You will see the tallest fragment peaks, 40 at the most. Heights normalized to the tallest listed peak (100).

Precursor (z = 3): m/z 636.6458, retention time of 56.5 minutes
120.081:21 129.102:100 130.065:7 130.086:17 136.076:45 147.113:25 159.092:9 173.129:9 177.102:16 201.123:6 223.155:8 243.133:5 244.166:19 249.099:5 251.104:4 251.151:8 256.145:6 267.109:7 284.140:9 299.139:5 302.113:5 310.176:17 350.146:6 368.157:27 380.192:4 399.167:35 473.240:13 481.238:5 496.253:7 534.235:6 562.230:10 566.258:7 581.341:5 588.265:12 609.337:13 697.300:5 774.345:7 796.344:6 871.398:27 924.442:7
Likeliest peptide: IKTEHIEADPWDYYK
Match confidence: 99%
Other candidates: nothing close
Modified residues: none
Formula: C89H126N20O27
Mass error: +2.8 ppm
Share of listed intensity explained: 69%
Cleavages seen: 7 of 14
Protein's organism: Treponema denticola
Measured neutral mass: 1906.916 Da
Annotated peaks: 147.113 -> y1; 310.176 -> y2; 473.240 -> y3; 588.265 -> y4; 774.345 -> y5; 871.398 -> y6; 609.337 -> b5; 129.102 -> y1-18; 130.086 -> y1-17; 581.341 -> a5; 350.146 -> internal-TEH-18; 368.157 -> internal-TEH; 380.192 -> internal-EHI; 399.167 -> internal-DPW; 481.238 -> internal-TEHI; 496.253 -> internal-KTEH; 562.230 -> internal-PWDY; 136.076 -> immonium Y; 159.092 -> immonium W

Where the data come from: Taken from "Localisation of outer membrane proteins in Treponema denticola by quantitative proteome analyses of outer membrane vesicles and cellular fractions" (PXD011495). Sample organism: Treponema denticola ATCC 35405. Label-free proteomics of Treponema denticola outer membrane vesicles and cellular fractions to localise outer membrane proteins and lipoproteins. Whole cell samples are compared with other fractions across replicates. Experimental condition: strain: ATCC 35405. The peptides come from proteins digested with trypsin. MS instrument: Q Exactive | fragmentation: HCD.